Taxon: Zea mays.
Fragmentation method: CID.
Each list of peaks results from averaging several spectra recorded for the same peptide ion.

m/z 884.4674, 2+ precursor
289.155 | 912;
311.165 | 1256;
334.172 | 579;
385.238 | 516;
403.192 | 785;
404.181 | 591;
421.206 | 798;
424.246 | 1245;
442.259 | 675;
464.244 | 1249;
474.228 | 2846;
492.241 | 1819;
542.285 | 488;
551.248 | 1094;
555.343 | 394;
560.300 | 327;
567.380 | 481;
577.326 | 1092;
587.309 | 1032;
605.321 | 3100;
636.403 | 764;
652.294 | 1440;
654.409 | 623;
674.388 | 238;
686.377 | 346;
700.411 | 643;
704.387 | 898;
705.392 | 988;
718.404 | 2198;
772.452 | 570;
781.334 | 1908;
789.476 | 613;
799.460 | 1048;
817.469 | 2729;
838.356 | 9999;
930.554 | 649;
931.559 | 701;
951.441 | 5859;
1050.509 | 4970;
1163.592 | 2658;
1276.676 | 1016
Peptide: GLYSAILVLGETFDNR
Certainty: confident
Explained intensity: 84%; Bonds covered: 12 of 15
Peak annotations: y2 at 289.16; b3 at 334.17; internal SAIL at 385.24; b4-H2O at 403.19; y3 at 404.18; b4 at 421.21; a5 at 464.24; b5-H2O at 474.23; b5 at 492.24; y4 at 551.25; a6 at 577.33; b6-H2O at 587.31; b6 at 605.32; y5 at 652.29; b7 at 718.40; y6 at 781.33; a8 at 789.48; b8-H2O at 799.46; b8 at 817.47; y7 at 838.36; b9 at 930.55; b9 13C at 931.56; y8 at 951.44; y9 at 1050.51; y10 at 1163.59; y11 at 1276.68